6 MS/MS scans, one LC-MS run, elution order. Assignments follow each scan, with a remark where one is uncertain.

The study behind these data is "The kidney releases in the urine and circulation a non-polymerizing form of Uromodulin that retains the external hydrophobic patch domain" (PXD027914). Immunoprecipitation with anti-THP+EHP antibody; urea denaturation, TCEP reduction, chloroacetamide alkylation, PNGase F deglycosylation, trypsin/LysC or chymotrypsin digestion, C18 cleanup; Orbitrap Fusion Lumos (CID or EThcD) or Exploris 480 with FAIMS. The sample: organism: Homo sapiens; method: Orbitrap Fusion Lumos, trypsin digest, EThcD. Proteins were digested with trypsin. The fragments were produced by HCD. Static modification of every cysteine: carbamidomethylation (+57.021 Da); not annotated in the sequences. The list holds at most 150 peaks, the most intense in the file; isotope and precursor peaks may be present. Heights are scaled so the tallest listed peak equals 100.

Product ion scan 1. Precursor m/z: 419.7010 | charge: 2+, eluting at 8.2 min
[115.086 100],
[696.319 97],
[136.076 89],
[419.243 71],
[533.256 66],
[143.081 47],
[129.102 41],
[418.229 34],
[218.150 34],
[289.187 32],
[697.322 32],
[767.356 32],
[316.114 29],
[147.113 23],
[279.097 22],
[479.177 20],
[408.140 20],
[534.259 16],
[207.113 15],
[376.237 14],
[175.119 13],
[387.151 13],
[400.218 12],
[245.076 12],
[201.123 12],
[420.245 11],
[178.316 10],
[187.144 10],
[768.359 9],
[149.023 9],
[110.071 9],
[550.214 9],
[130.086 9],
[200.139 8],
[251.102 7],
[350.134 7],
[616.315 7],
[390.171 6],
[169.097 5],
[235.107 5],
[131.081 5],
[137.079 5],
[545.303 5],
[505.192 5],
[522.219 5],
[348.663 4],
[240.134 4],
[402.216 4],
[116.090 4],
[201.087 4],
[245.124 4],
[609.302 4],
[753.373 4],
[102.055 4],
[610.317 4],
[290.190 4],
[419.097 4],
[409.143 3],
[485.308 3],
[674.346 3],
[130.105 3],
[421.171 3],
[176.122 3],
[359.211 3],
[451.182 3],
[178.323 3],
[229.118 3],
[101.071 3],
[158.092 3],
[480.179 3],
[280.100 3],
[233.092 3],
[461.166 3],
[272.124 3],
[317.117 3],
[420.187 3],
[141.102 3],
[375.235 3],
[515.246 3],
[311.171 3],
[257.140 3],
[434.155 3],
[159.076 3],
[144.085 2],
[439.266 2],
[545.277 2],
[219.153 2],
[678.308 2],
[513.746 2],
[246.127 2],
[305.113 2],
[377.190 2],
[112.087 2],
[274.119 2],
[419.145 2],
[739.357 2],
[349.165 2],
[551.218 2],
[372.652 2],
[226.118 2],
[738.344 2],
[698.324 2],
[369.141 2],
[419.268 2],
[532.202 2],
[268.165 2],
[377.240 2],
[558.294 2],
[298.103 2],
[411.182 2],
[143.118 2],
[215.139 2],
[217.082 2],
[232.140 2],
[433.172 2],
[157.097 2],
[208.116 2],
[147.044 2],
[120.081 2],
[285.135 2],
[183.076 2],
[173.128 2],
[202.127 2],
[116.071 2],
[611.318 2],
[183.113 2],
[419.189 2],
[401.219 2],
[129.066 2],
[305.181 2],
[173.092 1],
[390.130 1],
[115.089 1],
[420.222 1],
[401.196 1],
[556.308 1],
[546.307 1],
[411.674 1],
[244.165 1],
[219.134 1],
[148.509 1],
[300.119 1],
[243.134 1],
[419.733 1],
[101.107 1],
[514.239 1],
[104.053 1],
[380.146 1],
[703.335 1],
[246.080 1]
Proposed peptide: AAYDEAAK
Probability correct: 0.85
Annotation: 101.107 [imm(K)], 102.055 [imm(E)], 115.086 [a2], 116.090 [a2 isotope], 129.102 [y1-H2O], 130.086 [y1-NH3], 130.105 [y1-H2O isotope], 136.076 [imm(Y)], 137.079 [imm(Y) isotope], 143.081 [b2], 144.085 [b2 isotope], 147.113 [y1], 173.092 [EA-CO internal], 183.076 [EA-H2O internal], 200.139 [y2-H2O], 201.087 [EA internal], 201.123 [y2-NH3], 202.127 [y2-NH3 isotope], 207.113 [AY-CO internal], 208.116 [AY-CO internal isotope], 217.082 [DE-CO internal], 218.150 [y2], 219.153 [y2 isotope], 235.107 [AY internal], 245.076 [DE internal], 246.080 [DE internal isotope], 251.102 [YD-CO internal], 272.124 [EAA internal], 279.097 [YD internal], 280.100 [YD internal isotope], 289.187 [y3], 290.190 [y3 isotope], 298.103 [DEA-H2O internal], 316.114 [DEA internal], 317.117 [DEA internal isotope], 348.663 [y6++], 349.165 [y6++ isotope], 350.134 [AYD internal], 387.151 [DEAA internal], 390.130 [YDE-H2O internal], 400.218 [y4-H2O], 401.219 [y4-H2O isotope], 408.140 [YDE internal], 409.143 [YDE internal isotope], 411.182 [parent-NH3++], 479.177 [AYDE internal], 480.179 [AYDE internal isotope], 515.246 [y5-H2O], 522.219 [a5], 532.202 [b5-H2O], 533.256 [y5], 534.259 [y5 isotope], 550.214 [b5], 551.218 [b5 isotope], 678.308 [y6-H2O], 696.319 [y6], 697.322 [y6 isotope], 698.324 [y6 2nd isotope], 767.356 [y7], 768.359 [y7 isotope]

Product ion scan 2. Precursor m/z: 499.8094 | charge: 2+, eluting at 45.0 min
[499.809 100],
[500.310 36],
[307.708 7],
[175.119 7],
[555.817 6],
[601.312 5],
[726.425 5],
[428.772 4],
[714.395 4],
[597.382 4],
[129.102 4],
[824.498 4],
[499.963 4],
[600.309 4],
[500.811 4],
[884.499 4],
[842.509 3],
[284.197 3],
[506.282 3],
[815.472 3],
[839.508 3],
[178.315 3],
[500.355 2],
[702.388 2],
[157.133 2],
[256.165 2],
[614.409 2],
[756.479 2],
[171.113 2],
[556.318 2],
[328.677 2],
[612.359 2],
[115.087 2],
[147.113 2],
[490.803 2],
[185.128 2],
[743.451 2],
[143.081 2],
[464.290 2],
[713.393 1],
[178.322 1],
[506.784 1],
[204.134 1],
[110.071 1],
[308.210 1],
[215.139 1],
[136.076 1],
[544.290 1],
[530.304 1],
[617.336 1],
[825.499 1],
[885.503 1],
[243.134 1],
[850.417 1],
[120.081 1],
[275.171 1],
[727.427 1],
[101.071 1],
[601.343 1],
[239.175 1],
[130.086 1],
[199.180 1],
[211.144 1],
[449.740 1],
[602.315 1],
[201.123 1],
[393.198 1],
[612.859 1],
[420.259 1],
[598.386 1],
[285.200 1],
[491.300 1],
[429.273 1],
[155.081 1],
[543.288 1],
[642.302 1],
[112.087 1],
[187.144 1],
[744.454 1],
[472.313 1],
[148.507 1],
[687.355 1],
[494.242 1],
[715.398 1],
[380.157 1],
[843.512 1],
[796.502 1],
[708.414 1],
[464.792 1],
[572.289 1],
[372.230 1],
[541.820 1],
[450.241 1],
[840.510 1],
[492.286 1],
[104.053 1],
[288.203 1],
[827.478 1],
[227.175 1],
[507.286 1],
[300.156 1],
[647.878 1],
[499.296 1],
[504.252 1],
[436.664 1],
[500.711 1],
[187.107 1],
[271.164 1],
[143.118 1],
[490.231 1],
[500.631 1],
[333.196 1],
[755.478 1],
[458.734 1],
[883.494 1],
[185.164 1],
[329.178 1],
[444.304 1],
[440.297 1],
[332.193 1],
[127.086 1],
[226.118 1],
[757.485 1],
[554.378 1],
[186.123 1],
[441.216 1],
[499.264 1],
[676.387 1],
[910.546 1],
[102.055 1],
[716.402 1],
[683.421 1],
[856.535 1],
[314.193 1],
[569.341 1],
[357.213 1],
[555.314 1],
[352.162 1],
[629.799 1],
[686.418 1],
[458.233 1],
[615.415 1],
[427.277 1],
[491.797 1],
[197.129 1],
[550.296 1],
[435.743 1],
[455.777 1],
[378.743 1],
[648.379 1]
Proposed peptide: AALEGLLRR
Probability correct: 0.80
Alternatives: AALEGLIRR - 0.10
These differ only by I and L, which have the same mass.
Annotation (best match): 102.055 [imm(E)], 112.087 [imm(R-NH3)], 115.087 [a2], 143.081 [b2], 175.119 [y1], 256.165 [b3], 284.197 [GLL internal], 285.200 [GLL internal isotope], 300.156 [LEG internal], 307.708 [y5++], 308.210 [y5++ isotope], 314.193 [y2-NH3], 372.230 [y6++], 420.259 [y7-NH3++], 427.277 [y3-NH3], 428.772 [y7++], 429.273 [y7++ isotope], 440.297 [GLLR internal], 444.304 [y3], 455.777 [y8-NH3++], 464.290 [y8++], 464.792 [y8++ isotope], 490.803 [parent-H2O++], 491.300 [parent-H2O++ isotope], 491.797 [parent-H2O++ 2nd isotope], 499.809 [parent++], 500.310 [parent++ isotope], 555.314 [b6], 597.382 [y5-NH3], 598.386 [y5-NH3 isotope], 614.409 [y5], 615.415 [y5 isotope], 726.425 [y6-NH3], 727.427 [y6-NH3 isotope], 743.451 [y6], 744.454 [y6 isotope], 796.502 [a8], 824.498 [b8], 825.499 [b8 isotope], 839.508 [y7-NH3], 840.510 [y7-NH3 isotope], 856.535 [y7], 910.546 [y8-NH3]

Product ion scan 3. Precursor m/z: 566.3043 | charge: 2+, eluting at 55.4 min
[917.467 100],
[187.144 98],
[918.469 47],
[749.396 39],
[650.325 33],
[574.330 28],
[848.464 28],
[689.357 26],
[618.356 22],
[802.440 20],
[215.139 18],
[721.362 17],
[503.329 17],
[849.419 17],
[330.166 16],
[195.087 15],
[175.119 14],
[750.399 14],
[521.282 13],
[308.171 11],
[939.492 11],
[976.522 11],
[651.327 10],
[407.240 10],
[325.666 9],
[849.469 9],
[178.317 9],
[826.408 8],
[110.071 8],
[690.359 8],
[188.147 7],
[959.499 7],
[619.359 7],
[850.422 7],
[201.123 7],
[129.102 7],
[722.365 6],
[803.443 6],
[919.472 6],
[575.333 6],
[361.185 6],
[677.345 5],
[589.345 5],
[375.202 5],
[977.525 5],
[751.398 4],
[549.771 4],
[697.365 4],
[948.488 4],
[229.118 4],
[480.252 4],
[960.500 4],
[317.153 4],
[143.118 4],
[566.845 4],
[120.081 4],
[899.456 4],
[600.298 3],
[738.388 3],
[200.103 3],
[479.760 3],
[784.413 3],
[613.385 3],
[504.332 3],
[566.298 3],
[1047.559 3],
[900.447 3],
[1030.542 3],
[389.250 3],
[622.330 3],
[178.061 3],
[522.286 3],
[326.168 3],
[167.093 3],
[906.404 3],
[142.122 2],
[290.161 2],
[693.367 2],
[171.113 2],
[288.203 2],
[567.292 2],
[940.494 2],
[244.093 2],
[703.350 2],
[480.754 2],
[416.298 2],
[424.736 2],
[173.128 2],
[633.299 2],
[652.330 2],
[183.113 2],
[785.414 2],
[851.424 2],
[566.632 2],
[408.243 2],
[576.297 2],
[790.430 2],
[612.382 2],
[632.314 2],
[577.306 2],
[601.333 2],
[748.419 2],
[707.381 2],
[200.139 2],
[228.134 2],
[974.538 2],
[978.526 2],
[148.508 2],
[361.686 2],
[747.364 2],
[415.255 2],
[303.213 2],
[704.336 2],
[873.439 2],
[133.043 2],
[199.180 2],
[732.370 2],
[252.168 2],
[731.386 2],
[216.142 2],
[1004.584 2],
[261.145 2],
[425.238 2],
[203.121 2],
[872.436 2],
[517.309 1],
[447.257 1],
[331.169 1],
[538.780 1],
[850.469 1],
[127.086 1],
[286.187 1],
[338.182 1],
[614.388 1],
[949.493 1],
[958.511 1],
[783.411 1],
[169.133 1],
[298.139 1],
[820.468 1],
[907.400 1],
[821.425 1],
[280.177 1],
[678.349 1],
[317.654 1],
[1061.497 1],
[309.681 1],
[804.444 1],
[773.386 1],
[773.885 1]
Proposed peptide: TIDLDGQTIR
Probability correct: 0.35
Alternatives: TIDLDGQTLR - 0.30; TLDLDGQTIR - 0.30
These differ only by I and L, which have the same mass.
Annotation (best match): 175.119 [y1], 187.144 [a2], 188.147 [a2 isotope], 201.123 [ID-CO internal], 215.139 [b2], 216.142 [b2 isotope], 229.118 [ID internal], 288.203 [y2], 330.166 [b3], 331.169 [b3 isotope], 389.250 [y3], 517.309 [y4], 574.330 [y5], 575.333 [y5 isotope], 689.357 [y6], 690.359 [y6 isotope], 802.440 [y7], 803.443 [y7 isotope], 804.444 [y7 2nd isotope], 899.456 [y8-H2O], 900.447 [y8-NH3], 917.467 [y8], 918.469 [y8 isotope], 919.472 [y8 2nd isotope], 1030.542 [y9]

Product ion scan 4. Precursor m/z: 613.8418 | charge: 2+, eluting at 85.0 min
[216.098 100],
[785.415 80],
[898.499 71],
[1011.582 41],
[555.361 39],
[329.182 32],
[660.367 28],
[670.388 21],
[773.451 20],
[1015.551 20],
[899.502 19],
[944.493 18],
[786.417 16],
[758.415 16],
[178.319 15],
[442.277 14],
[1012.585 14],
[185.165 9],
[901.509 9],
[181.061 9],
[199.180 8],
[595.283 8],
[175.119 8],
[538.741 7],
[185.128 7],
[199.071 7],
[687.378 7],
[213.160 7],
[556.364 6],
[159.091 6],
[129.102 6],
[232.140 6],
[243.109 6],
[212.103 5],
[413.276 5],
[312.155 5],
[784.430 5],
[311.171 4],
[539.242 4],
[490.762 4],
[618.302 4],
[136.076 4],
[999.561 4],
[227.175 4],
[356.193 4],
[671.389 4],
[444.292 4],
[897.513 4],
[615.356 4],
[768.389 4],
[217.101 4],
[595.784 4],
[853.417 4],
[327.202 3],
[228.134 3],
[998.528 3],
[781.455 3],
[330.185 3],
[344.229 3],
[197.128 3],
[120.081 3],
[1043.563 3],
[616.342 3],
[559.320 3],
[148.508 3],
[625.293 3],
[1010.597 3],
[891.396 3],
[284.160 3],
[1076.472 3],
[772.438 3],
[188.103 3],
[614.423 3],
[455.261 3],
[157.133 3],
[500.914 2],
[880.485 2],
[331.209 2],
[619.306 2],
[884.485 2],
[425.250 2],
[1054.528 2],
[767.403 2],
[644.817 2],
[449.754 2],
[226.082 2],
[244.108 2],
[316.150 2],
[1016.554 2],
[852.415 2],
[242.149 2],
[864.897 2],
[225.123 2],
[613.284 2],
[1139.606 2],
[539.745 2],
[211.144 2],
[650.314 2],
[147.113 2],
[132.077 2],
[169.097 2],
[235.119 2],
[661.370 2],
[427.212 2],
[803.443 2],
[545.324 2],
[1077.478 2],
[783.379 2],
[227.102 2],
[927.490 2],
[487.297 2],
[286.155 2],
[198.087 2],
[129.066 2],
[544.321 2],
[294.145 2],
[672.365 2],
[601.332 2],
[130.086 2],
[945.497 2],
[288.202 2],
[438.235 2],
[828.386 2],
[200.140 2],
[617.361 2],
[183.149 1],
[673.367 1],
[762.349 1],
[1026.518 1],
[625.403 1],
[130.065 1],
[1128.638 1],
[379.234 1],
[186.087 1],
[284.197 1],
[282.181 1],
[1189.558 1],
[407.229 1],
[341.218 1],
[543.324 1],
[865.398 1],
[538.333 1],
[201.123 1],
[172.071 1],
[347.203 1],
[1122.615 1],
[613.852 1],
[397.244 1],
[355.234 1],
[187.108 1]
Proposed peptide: ELGEKIDLGPR
Probability correct: 0.45
Alternatives: NLVTELDLPGR - 0.15
More than one peptide fits the precursor and some of the fragments.
Annotation (best match): 175.119 [y1], 225.123 [b2-H2O], 425.250 [y4-NH3], 442.277 [y4], 449.754 [b8++], 455.261 [y8-H2O++], 613.852 [parent++], 670.388 [b6], 671.389 [b6 isotope], 767.403 [b7-H2O], 768.389 [b7-NH3], 781.455 [y7-NH3], 785.415 [b7], 786.417 [b7 isotope], 880.485 [b8-H2O], 898.499 [b8], 899.502 [b8 isotope]

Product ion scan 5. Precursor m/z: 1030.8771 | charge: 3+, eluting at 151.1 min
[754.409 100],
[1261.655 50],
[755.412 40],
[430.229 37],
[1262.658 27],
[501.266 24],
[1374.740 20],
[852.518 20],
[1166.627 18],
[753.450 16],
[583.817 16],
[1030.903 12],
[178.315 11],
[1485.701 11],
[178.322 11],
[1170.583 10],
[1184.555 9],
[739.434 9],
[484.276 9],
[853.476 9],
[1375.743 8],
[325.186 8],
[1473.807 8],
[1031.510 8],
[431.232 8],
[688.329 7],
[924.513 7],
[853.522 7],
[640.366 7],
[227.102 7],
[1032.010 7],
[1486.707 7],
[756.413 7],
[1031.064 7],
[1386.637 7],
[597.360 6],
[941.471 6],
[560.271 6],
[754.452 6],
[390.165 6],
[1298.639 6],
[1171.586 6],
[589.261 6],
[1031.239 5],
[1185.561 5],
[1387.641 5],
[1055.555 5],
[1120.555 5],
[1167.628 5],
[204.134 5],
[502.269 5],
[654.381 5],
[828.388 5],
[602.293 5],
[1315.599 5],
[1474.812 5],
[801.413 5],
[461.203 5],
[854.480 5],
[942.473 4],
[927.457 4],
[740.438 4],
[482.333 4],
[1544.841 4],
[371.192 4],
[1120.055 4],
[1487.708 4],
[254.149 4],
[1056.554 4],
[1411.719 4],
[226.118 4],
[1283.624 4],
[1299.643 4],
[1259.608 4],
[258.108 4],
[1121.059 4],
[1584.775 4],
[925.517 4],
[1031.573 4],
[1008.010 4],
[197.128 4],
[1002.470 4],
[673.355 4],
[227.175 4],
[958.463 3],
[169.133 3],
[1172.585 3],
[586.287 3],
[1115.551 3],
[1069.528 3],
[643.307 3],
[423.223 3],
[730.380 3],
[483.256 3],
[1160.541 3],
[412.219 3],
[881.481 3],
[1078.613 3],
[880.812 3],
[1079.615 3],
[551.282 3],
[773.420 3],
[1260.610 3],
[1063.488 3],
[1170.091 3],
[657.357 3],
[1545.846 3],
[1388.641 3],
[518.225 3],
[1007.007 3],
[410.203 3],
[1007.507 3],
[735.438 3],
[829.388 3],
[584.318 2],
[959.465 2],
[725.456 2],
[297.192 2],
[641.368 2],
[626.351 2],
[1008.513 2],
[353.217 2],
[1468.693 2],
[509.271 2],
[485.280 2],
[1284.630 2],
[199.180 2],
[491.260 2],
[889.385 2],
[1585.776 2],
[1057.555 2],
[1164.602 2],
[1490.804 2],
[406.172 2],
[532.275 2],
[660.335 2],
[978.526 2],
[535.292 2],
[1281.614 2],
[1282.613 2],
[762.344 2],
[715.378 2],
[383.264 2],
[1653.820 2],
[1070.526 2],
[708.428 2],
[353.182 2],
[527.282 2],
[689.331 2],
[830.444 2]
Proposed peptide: LIEQIGVVPEPVYGGQLQDMAVPGVAPEGK
Probability correct: 0.85
Alternatives: LIEQLGVVPEPVYGGQLQDMAVPGVAPEGK - 0.10
These differ only by I and L, which have the same mass.
Annotation (best match): 169.133 [VP-CO internal], 197.128 [VP internal], 199.180 [a2], 204.134 [y2], 227.102 [PE internal], 227.175 [b2], 254.149 [VPG internal], 258.108 [EQ internal], 325.186 [AVPG internal], 353.182 [IEQ-H2O internal], 353.217 [GVVP internal], 371.192 [IEQ internal], 406.172 [YGGQ internal], 412.219 [y4-H2O], 423.223 [VPEP internal], 430.229 [y4], 431.232 [y4 isotope], 483.256 [y5-H2O], 484.276 [b4], 485.280 [b4 isotope], 501.266 [y5], 502.269 [y5 isotope], 551.282 [PGVAPE internal], 586.287 [PEPVY internal], 597.360 [b5], 602.293 [PVYGGQ internal], 643.307 [PEPVYG internal], 654.381 [b6], 657.357 [y7], 725.456 [a7], 735.438 [b7-H2O], 753.450 [b7], 754.409 [y8], 754.452 [b7 isotope], 755.412 [y8 isotope], 756.413 [y8 2nd isotope], 852.518 [b8], 853.476 [y9], 853.522 [b8 isotope], 854.480 [y9 isotope], 924.513 [y10], 925.517 [y10 isotope], 1007.007 [y20++], 1007.507 [y20++ isotope], 1008.010 [y20++ 2nd isotope], 1008.513 [y20++ 3rd isotope], 1055.555 [y11], 1056.554 [y11 isotope], 1057.555 [y11 2nd isotope], 1078.613 [b10], 1079.615 [b10 isotope], 1120.055 [y22++], 1120.555 [y22++ isotope], 1121.059 [y22++ 2nd isotope], 1170.583 [y12], 1171.586 [y12 isotope], 1172.585 [y12 2nd isotope], 1281.614 [y13-NH3], 1282.613 [y13-NH3 isotope], 1298.639 [y13], 1299.643 [y13 isotope], 1411.719 [y14], 1653.820 [y17]

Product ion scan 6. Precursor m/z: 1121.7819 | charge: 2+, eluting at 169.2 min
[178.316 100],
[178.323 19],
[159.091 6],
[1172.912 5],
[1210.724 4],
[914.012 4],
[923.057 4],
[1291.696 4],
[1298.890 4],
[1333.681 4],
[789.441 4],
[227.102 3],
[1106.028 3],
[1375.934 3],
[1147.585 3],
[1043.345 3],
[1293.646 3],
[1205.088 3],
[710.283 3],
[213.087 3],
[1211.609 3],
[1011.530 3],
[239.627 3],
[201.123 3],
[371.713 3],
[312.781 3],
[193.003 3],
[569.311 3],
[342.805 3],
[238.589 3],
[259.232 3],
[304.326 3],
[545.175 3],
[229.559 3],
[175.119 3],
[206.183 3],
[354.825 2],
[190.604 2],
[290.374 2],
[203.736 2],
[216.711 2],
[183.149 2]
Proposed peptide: unknown